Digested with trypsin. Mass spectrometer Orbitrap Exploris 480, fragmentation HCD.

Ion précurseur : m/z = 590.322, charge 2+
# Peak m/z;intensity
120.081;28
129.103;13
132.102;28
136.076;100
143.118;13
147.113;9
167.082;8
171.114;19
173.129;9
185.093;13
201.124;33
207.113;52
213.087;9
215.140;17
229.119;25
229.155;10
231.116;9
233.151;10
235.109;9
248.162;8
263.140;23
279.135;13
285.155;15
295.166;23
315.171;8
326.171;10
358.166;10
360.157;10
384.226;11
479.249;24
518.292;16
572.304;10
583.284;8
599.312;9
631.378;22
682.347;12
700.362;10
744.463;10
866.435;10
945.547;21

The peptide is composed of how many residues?
11 residues long.

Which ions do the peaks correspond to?
imm(F)	120.08
y1-H2O	129.10
y1	147.11
a2	207.11
b2	235.11
y2	248.16
ING internal	285.16
INGV internal	384.23
y5	518.29
y6	631.38
y7	744.46
y9	945.55

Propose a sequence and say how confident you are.
  SFSNLINGVTK, probability 99%